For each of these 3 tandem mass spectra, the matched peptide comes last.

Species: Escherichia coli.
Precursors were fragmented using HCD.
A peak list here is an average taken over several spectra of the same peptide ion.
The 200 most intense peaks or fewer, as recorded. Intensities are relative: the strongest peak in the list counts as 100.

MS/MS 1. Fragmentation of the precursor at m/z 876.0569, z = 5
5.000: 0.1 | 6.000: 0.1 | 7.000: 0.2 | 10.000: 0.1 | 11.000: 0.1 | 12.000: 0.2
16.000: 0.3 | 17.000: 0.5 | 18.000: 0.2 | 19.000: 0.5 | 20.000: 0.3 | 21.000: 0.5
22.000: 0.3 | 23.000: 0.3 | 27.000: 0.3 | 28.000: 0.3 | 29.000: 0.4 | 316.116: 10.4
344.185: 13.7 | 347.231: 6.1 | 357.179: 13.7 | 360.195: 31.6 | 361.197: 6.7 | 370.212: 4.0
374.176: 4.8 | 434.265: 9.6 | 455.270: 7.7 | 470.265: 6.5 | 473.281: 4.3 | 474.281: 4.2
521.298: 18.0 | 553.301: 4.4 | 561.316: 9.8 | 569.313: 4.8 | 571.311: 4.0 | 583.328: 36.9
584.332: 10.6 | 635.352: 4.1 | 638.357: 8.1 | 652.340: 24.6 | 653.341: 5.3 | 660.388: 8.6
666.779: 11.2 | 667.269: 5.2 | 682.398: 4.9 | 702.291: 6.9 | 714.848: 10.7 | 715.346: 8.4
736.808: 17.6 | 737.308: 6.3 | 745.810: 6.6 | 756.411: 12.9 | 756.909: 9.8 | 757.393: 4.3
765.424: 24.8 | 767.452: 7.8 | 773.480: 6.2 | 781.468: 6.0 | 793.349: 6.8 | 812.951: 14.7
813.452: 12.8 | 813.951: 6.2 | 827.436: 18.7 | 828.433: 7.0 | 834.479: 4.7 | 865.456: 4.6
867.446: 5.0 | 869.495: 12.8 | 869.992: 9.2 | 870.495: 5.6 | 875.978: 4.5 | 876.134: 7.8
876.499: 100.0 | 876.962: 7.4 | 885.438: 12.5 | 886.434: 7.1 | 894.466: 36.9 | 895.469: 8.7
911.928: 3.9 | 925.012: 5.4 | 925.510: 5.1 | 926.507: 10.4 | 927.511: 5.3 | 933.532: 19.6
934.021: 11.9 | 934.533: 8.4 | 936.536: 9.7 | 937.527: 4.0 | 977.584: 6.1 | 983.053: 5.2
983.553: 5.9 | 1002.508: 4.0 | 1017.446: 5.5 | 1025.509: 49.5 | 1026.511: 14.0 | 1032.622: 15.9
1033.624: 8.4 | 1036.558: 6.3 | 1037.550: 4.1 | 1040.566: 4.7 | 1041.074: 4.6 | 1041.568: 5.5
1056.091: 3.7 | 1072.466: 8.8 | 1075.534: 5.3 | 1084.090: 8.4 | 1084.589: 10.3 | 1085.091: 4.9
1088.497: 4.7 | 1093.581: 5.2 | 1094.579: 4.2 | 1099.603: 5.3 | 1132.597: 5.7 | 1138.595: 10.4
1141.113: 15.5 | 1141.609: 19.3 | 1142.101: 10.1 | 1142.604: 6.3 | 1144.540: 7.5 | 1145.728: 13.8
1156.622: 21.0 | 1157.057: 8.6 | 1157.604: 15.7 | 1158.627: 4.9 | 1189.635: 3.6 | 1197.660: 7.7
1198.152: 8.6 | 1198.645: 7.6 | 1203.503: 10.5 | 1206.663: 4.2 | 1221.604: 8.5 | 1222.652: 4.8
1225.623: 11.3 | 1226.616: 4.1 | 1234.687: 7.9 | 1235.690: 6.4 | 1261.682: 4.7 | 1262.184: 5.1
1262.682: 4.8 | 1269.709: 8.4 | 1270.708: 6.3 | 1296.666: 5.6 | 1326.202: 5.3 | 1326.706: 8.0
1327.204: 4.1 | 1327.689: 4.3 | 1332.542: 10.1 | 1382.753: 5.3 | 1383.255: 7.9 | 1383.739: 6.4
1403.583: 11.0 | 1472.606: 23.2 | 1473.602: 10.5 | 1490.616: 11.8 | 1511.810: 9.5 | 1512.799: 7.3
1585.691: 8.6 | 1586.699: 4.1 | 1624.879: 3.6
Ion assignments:
- y6, 561.316
- y7, 660.388
- y8, 773.480
- y9, 936.536
- y10, 1099.603
- y11, 1156.622
- y12, 1269.709
- y12++, 635.352
- y14, 1511.810
- y14++, 756.411
- y15, 1624.879
- y15++, 812.951
- y16++, 869.495
- y17++, 933.532
- y18++, 983.053
- y19++, 1040.566
- y20++, 1084.090
- y21++, 1141.113
- y22++, 1197.660
- y23++, 1261.682
- y24++, 1326.202
- y25++, 1382.753
- y39+++, 1383.739
- b3, 357.179
- b4, 470.265
- b5, 571.311
- b8, 885.438
- b11, 1144.540
- y11-H2O, 1138.595
- y17-NH3++, 925.012
- y21-NH3++, 1132.597
- b5-H2O, 553.301
- int. ELT, 344.185
- int. NAAI, 370.212
- y14++ iso1, 756.909
- y15++ iso1, 813.452
- y15++ iso2, 813.951
- y16++ iso1, 869.992
- y16++ iso2, 870.495
- b8 iso1, 886.434
- y17-NH3++ iso1, 925.510
- y17++ iso1, 934.021
- y17++ iso2, 934.533
- y9 iso1, 937.527
- y18++ iso1, 983.553
- y19++ iso1, 1041.074
- y19++ iso2, 1041.568
- y20++ iso1, 1084.589
- y20++ iso2, 1085.091
- y21++ iso1, 1141.609
- y21++ iso2, 1142.101
- y21++ iso3, 1142.604
- y22++ iso1, 1198.152
- y22++ iso2, 1198.645
- y23++ iso1, 1262.184
- y23++ iso2, 1262.682
- y12 iso1, 1270.708
- y24++ iso1, 1326.706
- y24++ iso2, 1327.204
- y24++ iso3, 1327.689
- y25++ iso1, 1383.255
- y14 iso1, 1512.799
Candidate: INELTAQDMAGVNAAILEQLNSDVQLINQLGYYIVSGGGKR - 99%
Molecular formula: C190H311N53O63S
Taxon: Escherichia coli

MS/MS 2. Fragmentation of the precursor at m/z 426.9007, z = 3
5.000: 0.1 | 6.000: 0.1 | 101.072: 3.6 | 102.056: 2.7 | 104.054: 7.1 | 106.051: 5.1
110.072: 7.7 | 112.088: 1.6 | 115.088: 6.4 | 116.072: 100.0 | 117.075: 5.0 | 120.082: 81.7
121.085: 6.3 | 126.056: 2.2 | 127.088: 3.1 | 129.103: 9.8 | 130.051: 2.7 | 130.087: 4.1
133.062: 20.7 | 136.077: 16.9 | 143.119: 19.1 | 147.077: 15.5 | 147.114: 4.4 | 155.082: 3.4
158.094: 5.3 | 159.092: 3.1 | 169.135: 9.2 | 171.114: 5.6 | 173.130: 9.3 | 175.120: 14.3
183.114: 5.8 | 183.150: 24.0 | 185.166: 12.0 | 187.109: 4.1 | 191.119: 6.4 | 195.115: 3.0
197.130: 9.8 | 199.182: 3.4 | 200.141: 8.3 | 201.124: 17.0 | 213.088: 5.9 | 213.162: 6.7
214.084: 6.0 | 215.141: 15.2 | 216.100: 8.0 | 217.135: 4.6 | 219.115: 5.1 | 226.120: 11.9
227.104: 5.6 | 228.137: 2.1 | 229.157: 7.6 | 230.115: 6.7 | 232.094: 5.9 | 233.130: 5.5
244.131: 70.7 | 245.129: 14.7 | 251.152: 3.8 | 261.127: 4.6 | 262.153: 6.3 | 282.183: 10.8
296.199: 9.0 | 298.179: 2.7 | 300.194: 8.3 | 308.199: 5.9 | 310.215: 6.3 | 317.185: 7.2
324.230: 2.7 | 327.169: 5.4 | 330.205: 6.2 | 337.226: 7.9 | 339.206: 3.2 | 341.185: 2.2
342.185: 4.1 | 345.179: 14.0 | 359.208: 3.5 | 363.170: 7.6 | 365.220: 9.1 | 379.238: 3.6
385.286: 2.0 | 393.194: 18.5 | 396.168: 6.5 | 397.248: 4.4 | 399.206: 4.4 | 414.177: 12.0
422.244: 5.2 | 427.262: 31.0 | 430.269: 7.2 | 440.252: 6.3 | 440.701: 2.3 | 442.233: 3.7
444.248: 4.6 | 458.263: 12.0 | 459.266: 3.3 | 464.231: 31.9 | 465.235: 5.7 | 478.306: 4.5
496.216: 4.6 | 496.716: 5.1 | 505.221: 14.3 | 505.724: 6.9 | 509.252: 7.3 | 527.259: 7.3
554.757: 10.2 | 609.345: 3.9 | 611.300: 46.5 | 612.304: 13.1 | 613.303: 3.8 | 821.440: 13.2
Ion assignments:
- y1, 175.120
- y2, 262.153
- y3, 393.194
- y4, 464.231
- y5, 611.300
- y7, 821.440
- b2, 201.124
- b4, 345.179
- b5, 458.263
- y1-NH3, 158.094
- b2-H2O, 183.114
- b4-H2O, 327.169
- b5-H2O, 440.252
- a2, 173.130
- a4, 317.185
- a5, 430.269
- int. SSG-H2O, 214.084
- int. SSG, 232.094
- int. LPI, 324.230
- imm(M), 104.054
- imm(R-NH3), 112.088
- imm(F), 120.082
- imm(F) iso1, 121.085
- b5 iso1, 459.266
- y4 iso1, 465.235
- y5 iso1, 612.304
- y5 iso2, 613.303
Candidate: ISSGLPIFAMSR - 99%
Molecular formula: C57H95N15O16S
Taxon: Escherichia coli

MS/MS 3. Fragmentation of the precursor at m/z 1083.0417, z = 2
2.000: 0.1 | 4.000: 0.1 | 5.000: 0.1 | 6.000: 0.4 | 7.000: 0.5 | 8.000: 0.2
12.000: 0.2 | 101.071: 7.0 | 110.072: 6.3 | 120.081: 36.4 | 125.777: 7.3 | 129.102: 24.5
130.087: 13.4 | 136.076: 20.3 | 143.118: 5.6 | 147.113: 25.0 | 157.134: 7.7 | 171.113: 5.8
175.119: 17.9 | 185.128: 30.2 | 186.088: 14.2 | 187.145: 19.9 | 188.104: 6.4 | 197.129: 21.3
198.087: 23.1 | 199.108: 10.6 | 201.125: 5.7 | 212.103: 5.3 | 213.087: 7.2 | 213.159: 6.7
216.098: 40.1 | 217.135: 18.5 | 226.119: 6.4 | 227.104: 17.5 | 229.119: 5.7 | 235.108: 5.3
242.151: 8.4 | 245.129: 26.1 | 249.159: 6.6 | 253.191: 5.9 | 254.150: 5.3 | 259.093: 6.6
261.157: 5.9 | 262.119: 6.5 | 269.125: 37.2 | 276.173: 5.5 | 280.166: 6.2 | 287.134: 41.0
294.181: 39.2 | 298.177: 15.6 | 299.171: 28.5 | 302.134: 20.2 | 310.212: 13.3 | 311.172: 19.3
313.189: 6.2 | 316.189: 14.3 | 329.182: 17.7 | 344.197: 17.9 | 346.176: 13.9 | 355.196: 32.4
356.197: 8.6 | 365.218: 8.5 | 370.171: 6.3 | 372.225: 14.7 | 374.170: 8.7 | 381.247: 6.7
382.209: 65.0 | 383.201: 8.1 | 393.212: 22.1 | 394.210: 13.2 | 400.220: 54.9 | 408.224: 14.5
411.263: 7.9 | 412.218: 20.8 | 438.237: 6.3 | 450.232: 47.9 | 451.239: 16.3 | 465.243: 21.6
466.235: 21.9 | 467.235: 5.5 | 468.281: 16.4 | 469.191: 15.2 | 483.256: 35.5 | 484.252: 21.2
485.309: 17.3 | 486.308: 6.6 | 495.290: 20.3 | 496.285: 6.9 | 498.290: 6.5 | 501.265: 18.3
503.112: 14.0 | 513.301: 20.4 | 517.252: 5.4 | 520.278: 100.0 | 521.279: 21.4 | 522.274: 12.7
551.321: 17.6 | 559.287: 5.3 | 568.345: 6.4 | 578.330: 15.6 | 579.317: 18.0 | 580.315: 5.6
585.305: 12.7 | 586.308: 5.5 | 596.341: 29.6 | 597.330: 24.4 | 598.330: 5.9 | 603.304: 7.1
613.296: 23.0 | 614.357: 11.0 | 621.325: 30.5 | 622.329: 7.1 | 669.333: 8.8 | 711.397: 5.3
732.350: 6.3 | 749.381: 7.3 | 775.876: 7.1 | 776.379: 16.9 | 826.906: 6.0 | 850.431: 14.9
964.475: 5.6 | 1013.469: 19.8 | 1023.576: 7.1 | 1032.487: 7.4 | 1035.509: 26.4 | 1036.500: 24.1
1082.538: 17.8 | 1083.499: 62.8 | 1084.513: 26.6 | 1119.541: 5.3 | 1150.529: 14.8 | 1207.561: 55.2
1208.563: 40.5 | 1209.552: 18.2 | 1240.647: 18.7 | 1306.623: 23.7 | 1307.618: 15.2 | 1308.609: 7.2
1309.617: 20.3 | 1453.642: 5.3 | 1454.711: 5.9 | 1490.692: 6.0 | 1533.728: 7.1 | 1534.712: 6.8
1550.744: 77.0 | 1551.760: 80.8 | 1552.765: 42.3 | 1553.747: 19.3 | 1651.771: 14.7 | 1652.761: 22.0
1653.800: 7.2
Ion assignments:
- y1, 147.113
- y2, 294.181
- y4, 520.278
- y5, 621.325
- y6, 749.381
- y7, 850.431
- y14, 1551.760
- y14++, 776.379
- y15, 1652.761
- y15++, 826.906
- b2, 185.128
- b3, 299.171
- b4, 400.220
- b5, 513.301
- b6, 614.357
- b7, 711.397
- y1-H2O, 129.102
- y1-NH3, 130.087
- y2-H2O, 276.173
- y5-H2O, 603.304
- y6-NH3, 732.350
- y14-H2O, 1533.728
- y14-NH3, 1534.712
- b4-H2O, 382.209
- b5-H2O, 495.290
- b5-NH3, 496.285
- b6-H2O, 596.341
- b6-NH3, 597.330
- a2, 157.134
- a4, 372.225
- a5, 485.309
- int. ANT-H2O, 269.125
- int. ANT, 287.134
- int. TLT-H2O, 298.177
- int. NTL-H2O, 311.172
- int. TLT, 316.189
- int. NTL, 329.182
- int. PFV, 344.197
- int. TPF, 346.176
- int. PEF, 374.170
- imm(Q), 101.071
- imm(F), 120.081
- a5 iso1, 486.308
- y4 iso1, 521.279
- y4 iso2, 522.274
- b6-NH3 iso1, 598.330
- y5 iso1, 622.329
- y14 iso1, 1552.765
- y14 iso2, 1553.747
Candidate: IANTLTPFVGDAN[Deamidated]TQTPEFK - 90%; alternatively IAN[Deamidated]TLTPFVGDANTQTPEFK - 5%
The peaks do not settle the modification site.
Molecular formula: C97H149N23O33
Taxon: Escherichia coli